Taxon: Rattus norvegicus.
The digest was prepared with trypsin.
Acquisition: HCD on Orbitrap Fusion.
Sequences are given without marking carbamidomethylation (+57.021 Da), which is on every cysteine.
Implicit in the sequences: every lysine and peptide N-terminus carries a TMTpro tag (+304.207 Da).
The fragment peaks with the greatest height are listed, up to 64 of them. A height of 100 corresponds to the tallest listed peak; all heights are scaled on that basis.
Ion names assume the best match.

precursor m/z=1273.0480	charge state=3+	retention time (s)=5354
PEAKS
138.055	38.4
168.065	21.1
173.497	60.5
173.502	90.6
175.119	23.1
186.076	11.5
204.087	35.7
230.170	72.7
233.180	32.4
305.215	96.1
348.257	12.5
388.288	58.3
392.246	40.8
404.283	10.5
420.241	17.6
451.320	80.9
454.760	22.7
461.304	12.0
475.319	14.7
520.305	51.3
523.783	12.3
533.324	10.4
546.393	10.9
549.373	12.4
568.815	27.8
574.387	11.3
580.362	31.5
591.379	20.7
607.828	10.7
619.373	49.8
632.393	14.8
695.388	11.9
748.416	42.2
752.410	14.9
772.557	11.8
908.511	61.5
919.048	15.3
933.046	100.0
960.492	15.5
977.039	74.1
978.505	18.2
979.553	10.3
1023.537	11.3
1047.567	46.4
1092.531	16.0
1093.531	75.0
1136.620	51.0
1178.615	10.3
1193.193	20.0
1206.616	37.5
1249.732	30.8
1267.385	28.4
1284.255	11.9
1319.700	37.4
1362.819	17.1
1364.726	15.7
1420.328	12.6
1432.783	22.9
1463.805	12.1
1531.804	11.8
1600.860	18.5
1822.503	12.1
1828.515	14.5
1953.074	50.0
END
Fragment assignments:
451.320,y1
580.362,y2
695.388,y3
752.410,y4
908.511,y5
454.760,y5++
1023.537,y6
1136.620,y7
568.815,y7++
1364.726,y9
1463.805,y10
1600.860,y11
1953.074,y15
977.039,y15++
1193.193,y16++
1249.732,y17++
1362.819,y19++
1420.328,y20++
392.246,b1
520.305,b2
619.373,b3
748.416,b4
978.505,b6
1093.531,b7
1206.616,b8
1319.700,b9
1432.783,b10
933.046,b11++
960.492,b6-H2O
591.379,a3
1178.615,a8
1267.385,precursor-NH3+++
546.393,internal LK
772.557,internal LILK
305.215,intact tag
Putative peptide: SQVETEDLILKPGVVHVIDIDRGDEK
Confidence in the match: 90%
Mods: only the fixed ones
Elemental formula: C150[13C]21H285N37[15N]6O53
Explained intensity: 63%
Measured neutral mass: 3816.122 Da